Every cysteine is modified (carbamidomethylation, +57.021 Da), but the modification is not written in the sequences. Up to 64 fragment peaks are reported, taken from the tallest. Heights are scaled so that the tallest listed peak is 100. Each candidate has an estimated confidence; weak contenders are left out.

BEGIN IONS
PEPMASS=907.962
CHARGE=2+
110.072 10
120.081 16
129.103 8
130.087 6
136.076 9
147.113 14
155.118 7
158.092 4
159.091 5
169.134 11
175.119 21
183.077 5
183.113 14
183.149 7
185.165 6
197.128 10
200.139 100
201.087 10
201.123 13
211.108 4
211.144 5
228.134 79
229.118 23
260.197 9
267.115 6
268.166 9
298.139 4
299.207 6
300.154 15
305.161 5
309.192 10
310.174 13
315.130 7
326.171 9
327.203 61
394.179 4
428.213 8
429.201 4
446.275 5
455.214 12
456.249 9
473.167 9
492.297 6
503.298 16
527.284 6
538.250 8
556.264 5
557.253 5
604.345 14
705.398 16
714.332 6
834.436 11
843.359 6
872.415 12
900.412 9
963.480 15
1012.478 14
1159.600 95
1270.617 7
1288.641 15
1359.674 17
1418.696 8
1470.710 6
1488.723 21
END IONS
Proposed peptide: NLVEAEPVEETTGWIK
Probability: 0.99
Modified residues: none | Molecular formula: C81H127N19O28 | Share of listed intensity explained: 75% | Bonds covered: 13 of 15 | Observed mass: 1813.909 Da
Peak assignments: y1 147.113 | y2 260.197 | y3 446.275 | y4 503.298 | y5 604.345 | y6 705.398 | y7 834.436 | y8 963.480 | y10 1159.600 | y11 1288.641 | y12 1359.674 | y13 1488.723 | b2 228.134 | b3 327.203 | b4 456.249 | b5 527.284 | y1-H2O 129.103 | y1-NH3 130.087 | y13-H2O 1470.710 | b2-NH3 211.108 | b3-H2O 309.192 | b3-NH3 310.174 | a2 200.139 | a3 299.207 | internal-PV-CO 169.134 | internal-EA-H2O 183.077 | internal-PV 197.128 | internal-EA 201.087 | internal-VE-CO 201.123 | internal-VE 229.118 | internal-AEP 298.139 | internal-VEA 300.154 | internal-EPV 326.171 | internal-VEAE 429.201 | internal-EPVE 455.214 | internal-PVEET 556.264 | immonium W 159.091

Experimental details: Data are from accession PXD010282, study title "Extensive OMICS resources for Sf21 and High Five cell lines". Species listed for the study: Spodoptera frugiperda and Trichoplusia ni. Conditions of this sample: strain: Sf21; material: cells; extract: tryptic peptides, high pH reversed-phase prefractionated; method: MaxQuant Andromeda peak list, HCD FTMS. Peptides were produced with trypsin as the protease. These are deconvoluted peaks, so an ion of higher charge, the precursor included, can appear at its 1+ m/z.